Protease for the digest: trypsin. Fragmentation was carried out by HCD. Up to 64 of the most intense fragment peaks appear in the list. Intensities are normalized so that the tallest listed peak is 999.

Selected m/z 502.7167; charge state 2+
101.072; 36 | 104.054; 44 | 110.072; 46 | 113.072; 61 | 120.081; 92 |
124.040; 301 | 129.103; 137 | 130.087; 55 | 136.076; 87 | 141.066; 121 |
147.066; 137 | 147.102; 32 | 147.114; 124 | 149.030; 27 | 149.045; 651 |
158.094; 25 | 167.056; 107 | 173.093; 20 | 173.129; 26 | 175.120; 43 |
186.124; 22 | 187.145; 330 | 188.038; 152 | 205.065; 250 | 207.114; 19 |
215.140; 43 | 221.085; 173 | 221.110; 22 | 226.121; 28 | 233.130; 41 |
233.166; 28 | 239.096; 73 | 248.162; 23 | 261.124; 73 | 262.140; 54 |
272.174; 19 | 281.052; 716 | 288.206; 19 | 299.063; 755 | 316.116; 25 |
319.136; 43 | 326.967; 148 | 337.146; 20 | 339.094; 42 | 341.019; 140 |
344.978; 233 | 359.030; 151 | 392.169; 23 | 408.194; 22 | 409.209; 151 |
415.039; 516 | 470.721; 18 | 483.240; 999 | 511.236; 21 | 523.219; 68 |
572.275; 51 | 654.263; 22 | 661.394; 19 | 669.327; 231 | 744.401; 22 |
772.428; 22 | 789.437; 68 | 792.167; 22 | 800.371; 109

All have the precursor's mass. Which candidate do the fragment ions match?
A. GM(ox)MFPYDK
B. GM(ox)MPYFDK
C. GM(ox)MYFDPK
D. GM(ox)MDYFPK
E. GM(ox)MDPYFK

Option B. b and y ions matched: 5 for A, 7 for B, 4 for C, 4 for D and 4 for E.

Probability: 99%
What each peak is:
- 104.054: immonium M
- 120.081: immonium F
- 129.103: y1-18
- 130.087: y1-17
- 136.076: immonium Y
- 141.066: b2-64
- 147.114: y1
- 205.065: b2
- 262.140: y2
- 409.209: y3
- 470.721: precursor-64^2+
- 572.275: y4
- 669.327: y5
- 800.371: y6